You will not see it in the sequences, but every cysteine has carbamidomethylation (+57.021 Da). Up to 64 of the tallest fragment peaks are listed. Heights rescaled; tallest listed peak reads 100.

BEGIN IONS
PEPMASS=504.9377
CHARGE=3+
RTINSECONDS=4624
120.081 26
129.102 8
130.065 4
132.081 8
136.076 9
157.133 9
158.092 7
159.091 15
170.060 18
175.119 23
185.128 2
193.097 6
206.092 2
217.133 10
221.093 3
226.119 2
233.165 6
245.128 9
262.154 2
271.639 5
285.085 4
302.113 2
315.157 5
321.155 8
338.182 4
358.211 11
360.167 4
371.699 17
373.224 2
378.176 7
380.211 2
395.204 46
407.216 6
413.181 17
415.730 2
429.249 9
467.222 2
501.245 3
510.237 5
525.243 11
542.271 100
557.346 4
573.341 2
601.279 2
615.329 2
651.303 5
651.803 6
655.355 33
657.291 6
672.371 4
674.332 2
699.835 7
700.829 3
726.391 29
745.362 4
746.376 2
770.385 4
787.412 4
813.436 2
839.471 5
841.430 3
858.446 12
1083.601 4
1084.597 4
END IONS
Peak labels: {"175.119": "y1+", "338.182": "y2+", "395.204": "y3+", "542.271": "y4+", "271.639": "y4++", "655.355": "y5+", "726.391": "y6+", "839.471": "y7+", "1083.601": "y9+", "302.113": "b2+", "674.332": "b5+", "787.412": "b6+", "858.446": "b7+", "158.092": "y1-NH3+", "321.155": "y2-NH3+", "378.176": "y3-NH3+", "525.243": "y4-NH3+", "413.181": "b3-NH3+", "510.237": "b4-NH3+", "770.385": "b6-NH3+", "841.430": "b7-NH3+", "157.133": "int LA-CO", "185.128": "int LA", "193.097": "int GY-CO", "217.133": "int PF-CO", "221.093": "int GY", "245.128": "int PF", "358.211": "int PFL", "373.224": "int KPF", "429.249": "int PFLA", "120.081": "immonium F", "136.076": "immonium Y", "159.091": "immonium W", "1084.597": "y9+ isotope"}
Candidate: WDKPFLAIFGYR, probability 99%
Calculated monoisotopic mass: 1511.7925 Da | Share of listed intensity explained: 76% | Bonds covered: 9 of 11 | Precursor neutral mass: 1511.791 Da

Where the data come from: The material is from Mycobacterium tuberculosis TBR27. Sample conditions: material: inner membrane domain fraction; medium: Middlebrook 7H9 with OADC. The proteins underwent trypsin digestion. The peptides were measured on Q Exactive.